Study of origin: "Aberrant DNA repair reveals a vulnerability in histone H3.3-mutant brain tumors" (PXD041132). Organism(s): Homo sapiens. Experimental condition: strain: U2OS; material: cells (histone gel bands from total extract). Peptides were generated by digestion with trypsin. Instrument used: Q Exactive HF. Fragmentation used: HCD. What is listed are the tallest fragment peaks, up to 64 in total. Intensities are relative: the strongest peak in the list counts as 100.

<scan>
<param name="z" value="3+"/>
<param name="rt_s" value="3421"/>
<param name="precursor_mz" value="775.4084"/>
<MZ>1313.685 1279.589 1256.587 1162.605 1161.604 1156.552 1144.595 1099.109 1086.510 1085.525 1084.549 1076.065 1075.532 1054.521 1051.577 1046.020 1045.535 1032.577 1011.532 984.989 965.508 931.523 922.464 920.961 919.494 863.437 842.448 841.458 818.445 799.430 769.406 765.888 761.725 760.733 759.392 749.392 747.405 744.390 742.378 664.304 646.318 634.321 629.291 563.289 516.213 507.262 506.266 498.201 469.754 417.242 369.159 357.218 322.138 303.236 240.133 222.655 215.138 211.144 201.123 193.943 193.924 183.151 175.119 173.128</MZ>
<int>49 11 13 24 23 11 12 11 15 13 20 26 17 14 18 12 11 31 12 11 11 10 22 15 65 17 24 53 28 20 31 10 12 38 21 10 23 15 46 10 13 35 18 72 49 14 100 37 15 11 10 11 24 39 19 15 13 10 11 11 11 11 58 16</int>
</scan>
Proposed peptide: TVRQNLEPLFDSYTSELRR
Conf.: 99%
Chemical formula: C101H162N30O33 | Monoisotopic mass: 2323.1921 Da | Error: +4.9 ppm | Explained intensity: 36% | Cleavages seen: 9 of 18 | Source protein: Keratin, type II cytoskeletal 75 (KRT75, O95678) | Protein's organism: Homo sapiens | Precursor neutral mass: 2323.203 Da
Ion assignments:
| m/z | ion |
|---|---|
| 173.128 | a(2) |
| 175.119 | y(1) |
| 201.123 | b(2) |
| 222.655 | y(3)++ |
| 357.218 | b(3) |
| 469.754 | b(8)++ |
| 506.266 | y(8)++ |
| 742.378 | y(12)++ |
| 744.390 | y(6)-NH3 |
| 769.406 | precursor-H2O+++ |
| 841.458 | b(7) |
| 863.437 | y(14)++ |
| 1011.532 | y(8) |
| 1051.577 | b(9) |
| 1075.532 | b(18)++ |
| 1162.605 | precursor++ |
| 1256.587 | y(10)-NH3 |
| 1313.685 | b(11) |